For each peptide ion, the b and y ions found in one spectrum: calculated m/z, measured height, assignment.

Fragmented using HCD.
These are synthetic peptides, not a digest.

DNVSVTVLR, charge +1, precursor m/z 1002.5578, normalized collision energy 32
175.119 367 y1
230.077 93 b2
288.203 48 y2
329.146 176 b3
387.271 46 y3
416.178 134 b4
488.319 48 y4
515.246 31 b5
587.388 40 y5
616.294 131 b6
674.420 45 y6
715.362 27 b7
773.488 38 y7
887.531 999 y8

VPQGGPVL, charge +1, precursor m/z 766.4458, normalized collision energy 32
197.128 366 b2
231.170 36 y2
325.187 176 b3
328.223 276 y3
382.208 207 b4
385.245 90 y4
439.230 382 b5
442.266 69 y5
536.283 357 b6
570.325 66 y6
635.351 284 b7
667.377 999 y7

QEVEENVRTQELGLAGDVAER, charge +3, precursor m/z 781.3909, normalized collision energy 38
175.119 562 y1
258.108 314 b2
304.162 34 y2
357.177 104 b3
375.199 100 y3
474.267 999 y4
589.294 102 y5
646.315 529 y6
717.353 656 y7
728.357 113 b12 2+
757.900 117 y14 2+
807.434 93 y15 2+
830.437 142 y8
864.455 226 y16 2+
887.458 595 y9
928.977 288 y17 2+
984.474 106 b8
984.487 106 b18 2+
993.498 510 y18 2+
1000.542 274 y10
1043.032 473 y19 2+
1085.522 40 b9
1107.553 59 y20 2+
1129.585 77 y11
1257.643 40 y12
1358.691 94 y13
1512.729 33 b13

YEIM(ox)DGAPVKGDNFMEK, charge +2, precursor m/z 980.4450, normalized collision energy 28
147.113 100 y1
276.155 122 y2
293.113 336 b2
407.196 174 y3
646.819 108 y12 2+
668.260 138 b5
704.332 96 y13 2+
777.850 293 y14 2+
796.318 146 b7
834.392 850 y15 2+
840.356 297 y7
968.451 296 y8
1164.572 999 y10
1292.630 502 y12
1407.657 146 y13

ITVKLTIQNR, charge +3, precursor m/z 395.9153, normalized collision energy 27
175.119 173 y1
215.139 167 b2
289.162 123 y2
417.220 569 y3
436.769 916 y7 2+
442.302 187 b4
486.303 382 y8 2+
530.305 288 y4
536.827 869 y9 2+
631.352 703 y5
656.434 141 b6
744.436 999 y6
872.531 378 y7

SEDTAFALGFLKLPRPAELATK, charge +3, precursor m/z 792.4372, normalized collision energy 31
147.113 186 y1
217.082 580 b2
248.160 185 y2
319.198 101 y3
332.109 362 b3
432.282 61 y4
433.157 207 b4
491.788 61 y9 2+
504.194 166 b5
548.330 48 y10 2+
612.377 62 y11 2+
668.919 48 y12 2+
722.299 80 b7
742.453 174 y13 2+
770.964 810 y14 2+
827.506 724 y15 2+
863.025 928 y16 2+
936.559 999 y17 2+
972.077 424 y18 2+
982.568 257 y9
1022.601 168 y19 2+
1080.115 334 y20 2+
1095.652 163 y10
1223.747 110 y11

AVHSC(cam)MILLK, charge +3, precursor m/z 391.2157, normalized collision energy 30
147.113 999 y1
171.113 78 b2
187.144 23 y3 2+
260.197 769 y2
278.121 33 b5 2+
308.172 163 b3
373.281 681 y3
395.204 116 b4
486.365 412 y4
555.234 395 b5
617.405 33 y5
686.275 373 b6
799.359 47 b7
864.468 28 y7

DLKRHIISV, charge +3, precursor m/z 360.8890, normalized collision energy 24
118.086 271 y1
205.118 295 y2
229.118 22 b2
325.690 76 b5 2+
382.232 317 b6 2+
438.774 480 b7 2+
482.290 999 b8 2+
513.314 8 b4
650.373 53 b5
763.457 68 b6

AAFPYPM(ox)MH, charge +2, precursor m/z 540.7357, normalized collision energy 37
143.081 108 b2
156.077 969 y1
266.106 31 y4 2+
287.117 255 y2
290.150 19 b3
347.638 12 y5 2+
396.164 70 y6 2+
434.153 85 y3
505.217 69 y8 2+
531.205 999 y4
694.269 143 y5
791.321 112 y6

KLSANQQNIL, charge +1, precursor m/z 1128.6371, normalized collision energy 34
242.186 277 b2
400.255 324 b4
514.298 713 b5
642.357 999 b6
770.416 656 b7
884.458 875 b8
997.543 463 b9

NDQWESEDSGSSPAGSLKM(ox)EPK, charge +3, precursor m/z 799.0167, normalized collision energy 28
230.077 250 b2
244.166 236 y2
358.136 680 b3
537.287 270 y10 2+
544.215 263 b4
652.829 232 y13 2+
673.258 149 b5
696.345 356 y14 2+
753.859 341 y15 2+
818.380 305 y16 2+
861.896 999 y17 2+
926.417 937 y18 2+
1019.457 839 y19 2+
1073.566 278 y10

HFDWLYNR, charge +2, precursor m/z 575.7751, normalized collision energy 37
175.119 516 y1
285.135 528 b2
289.162 43 y2
400.162 153 b3
452.225 120 y3
565.309 135 y4
586.241 44 b4
699.325 62 b5
751.389 999 y5
866.416 790 y6
1013.484 720 y7

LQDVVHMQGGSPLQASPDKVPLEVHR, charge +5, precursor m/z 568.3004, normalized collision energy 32
175.119 130 y1
206.127 18 y3 2+
242.150 186 b2
312.178 63 y2
357.177 55 b3
375.716 148 y6 2+
397.228 106 y10 3+
411.246 109 y3
426.238 43 y11 3+
456.245 23 b4
476.239 29 b8 2+
489.298 72 y8 2+
504.750 34 b9 2+
533.261 54 b10 2+
540.289 197 y4
546.812 20 y9 2+
576.777 358 b11 2+
595.338 286 y10 2+
625.303 80 b12 2+
638.854 193 y11 2+
653.373 87 y5
663.667 13 b19 3+
672.360 18 y19 3+
674.373 223 y12 2+
681.845 67 b13 2+
692.373 30 b6
696.690 10 b20 3+
738.402 159 y13 2+
745.875 11 b14 2+
750.426 999 y6
781.393 16 b15 2+
794.944 30 y14 2+
823.413 26 b7
827.773 17 y23 3+
843.470 29 y15 2+
849.494 150 y7
951.472 30 b8
977.589 32 y8
1008.493 27 b9
1065.515 20 b10
1092.616 27 y9
1152.547 83 b11
1189.669 28 y10